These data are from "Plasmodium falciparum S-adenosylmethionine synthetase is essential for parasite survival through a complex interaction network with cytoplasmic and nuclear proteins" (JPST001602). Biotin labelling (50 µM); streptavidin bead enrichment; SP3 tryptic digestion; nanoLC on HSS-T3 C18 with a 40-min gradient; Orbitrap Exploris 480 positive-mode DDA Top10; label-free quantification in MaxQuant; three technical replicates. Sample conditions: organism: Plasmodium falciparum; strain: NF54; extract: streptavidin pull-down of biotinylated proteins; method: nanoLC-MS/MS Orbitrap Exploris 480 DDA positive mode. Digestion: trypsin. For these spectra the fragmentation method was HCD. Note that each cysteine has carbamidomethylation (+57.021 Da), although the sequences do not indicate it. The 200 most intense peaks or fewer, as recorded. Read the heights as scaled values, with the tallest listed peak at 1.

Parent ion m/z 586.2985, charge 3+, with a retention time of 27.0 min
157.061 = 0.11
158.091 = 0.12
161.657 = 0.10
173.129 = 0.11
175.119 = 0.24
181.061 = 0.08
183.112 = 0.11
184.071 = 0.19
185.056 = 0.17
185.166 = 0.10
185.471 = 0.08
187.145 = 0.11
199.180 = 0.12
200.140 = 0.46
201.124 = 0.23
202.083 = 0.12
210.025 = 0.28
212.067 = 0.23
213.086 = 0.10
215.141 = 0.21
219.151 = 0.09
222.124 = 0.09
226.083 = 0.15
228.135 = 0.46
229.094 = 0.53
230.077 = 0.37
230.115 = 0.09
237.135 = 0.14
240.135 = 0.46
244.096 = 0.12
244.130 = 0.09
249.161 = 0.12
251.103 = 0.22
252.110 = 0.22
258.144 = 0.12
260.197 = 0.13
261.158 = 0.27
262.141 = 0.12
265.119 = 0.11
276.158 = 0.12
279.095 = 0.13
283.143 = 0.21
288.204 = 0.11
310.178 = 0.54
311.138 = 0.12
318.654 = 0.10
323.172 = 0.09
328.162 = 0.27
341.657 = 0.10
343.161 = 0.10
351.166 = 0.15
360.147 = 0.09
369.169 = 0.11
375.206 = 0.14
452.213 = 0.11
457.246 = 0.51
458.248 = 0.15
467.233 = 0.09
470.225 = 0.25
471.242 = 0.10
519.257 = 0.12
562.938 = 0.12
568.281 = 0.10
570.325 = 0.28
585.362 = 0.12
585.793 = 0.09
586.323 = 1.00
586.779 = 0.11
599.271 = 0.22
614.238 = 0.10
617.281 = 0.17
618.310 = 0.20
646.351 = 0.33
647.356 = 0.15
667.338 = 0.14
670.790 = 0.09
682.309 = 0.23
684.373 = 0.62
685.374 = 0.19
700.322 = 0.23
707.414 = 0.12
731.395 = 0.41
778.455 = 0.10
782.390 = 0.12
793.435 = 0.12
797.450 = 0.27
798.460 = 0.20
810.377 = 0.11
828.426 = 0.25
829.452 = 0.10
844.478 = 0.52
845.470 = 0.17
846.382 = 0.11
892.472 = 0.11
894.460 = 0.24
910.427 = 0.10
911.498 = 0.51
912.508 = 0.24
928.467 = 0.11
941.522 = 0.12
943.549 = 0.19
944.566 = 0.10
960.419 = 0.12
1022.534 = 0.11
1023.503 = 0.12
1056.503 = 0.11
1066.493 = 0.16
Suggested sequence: EKTEETQNLNLFYK (0.99)
Modified residues: none; Molecular formula: C78H121N19O27; Monoisotopic mass: 1755.8679 Da; Explained intensity: 29%; Observed mass: 1755.874 Da; Order not shown by the fragments: E1-K2, T3-E5, T6-Q7, Y13-K14
Peak annotations:
684.373  y5
310.178  y2
457.246  y3
911.498  y7
240.135  b2-H2O
570.325  y4
797.450  y6
470.225  b4-H2O
894.460  y7-NH3
912.508  y7 13C
700.322  b6-H2O
599.271  b5-H2O
798.460  y6 13C
685.374  y5 13C
617.281  b5
458.248  y3 13C
667.338  y5-NH3
960.419  b8
258.144  b2
1022.534  y8-NH3
846.382  b7
1056.503  b9-NH3